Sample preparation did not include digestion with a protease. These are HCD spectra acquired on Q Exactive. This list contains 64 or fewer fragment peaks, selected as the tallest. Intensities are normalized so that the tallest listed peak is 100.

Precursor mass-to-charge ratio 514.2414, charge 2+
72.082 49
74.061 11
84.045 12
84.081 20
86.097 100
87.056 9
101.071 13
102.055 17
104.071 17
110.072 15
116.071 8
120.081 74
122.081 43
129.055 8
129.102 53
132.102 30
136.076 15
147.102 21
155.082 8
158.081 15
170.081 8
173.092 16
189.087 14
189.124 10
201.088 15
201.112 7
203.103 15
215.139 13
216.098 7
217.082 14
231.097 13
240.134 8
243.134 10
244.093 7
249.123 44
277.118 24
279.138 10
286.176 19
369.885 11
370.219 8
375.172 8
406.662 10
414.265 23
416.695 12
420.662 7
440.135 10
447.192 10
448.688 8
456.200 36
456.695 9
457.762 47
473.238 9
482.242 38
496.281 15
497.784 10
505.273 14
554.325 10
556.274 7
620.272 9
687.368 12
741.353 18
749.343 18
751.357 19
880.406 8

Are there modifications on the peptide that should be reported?
Yes. Modification(s): oxidation on M7.

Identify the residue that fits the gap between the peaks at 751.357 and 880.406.
Subtraction gives 129.049, which matches the residue mass of glutamate (E) (129.043).

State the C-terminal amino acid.
Leucine or isoleucine (L/I).

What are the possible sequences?
FEKTNEM(+15.99)L - 0.95

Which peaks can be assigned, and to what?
{"74.061": "imm. T", "84.045": "imm. E-H2O", "84.081": "imm. K-NH3", "86.097": "imm. L/I", "87.056": "imm. N", "102.055": "imm. E", "120.081": "imm. F", "132.102": "y(1)", "215.139": "y(2)-CH4SO", "249.123": "a(2)", "277.118": "b(2)", "279.138": "y(2)", "375.172": "b(6)^2", "448.688": "b(7)^2", "473.238": "internal EKTN", "482.242": "p-CH4SO^2", "687.368": "y(6)-CH4SO", "749.343": "b(6)", "751.357": "y(6)", "880.406": "y(7)"}

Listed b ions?
b2, b6 and b7.

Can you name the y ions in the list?
y1, y2, y6 and y7.

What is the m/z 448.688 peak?
The peak at m/z 448.688 is the ion b(7)^2, which here means the first 7 residues (FEKTNEM), charge 2+.